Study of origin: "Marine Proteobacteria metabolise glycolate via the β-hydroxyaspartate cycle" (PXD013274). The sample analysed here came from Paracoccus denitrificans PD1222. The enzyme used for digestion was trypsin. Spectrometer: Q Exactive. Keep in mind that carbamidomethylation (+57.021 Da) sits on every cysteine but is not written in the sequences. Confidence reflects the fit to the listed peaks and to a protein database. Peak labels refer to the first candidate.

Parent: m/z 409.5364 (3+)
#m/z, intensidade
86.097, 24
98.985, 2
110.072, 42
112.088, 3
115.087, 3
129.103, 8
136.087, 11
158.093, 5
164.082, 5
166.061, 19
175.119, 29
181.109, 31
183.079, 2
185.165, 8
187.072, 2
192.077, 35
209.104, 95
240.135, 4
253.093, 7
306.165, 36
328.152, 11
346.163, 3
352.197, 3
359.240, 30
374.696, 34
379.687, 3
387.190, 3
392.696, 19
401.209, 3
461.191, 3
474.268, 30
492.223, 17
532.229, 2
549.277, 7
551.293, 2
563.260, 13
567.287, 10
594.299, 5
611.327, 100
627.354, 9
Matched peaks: 175.119: y1, 492.223: y4, 563.260: y5, 352.197: b3, 567.287: b6, 158.093: y1-NH3, 549.277: b6-H2O, 181.109: int(HA-CO), 187.072: int(GE), 209.104: int(HA), 86.097: L/I immonium, 110.072: H immonium, 112.088: R-NH3 immonium
Best candidate: LTHASGPAGEMR [99%]
PTMs: none | Formula: C50H83N17O17S | Theoretical neutral mass: 1225.5874 Da | Error: +0.0 ppm | Share of listed intensity explained: 42% | Cleavages seen: 5 of 11 | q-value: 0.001 | Taxon: Paracoccus denitrificans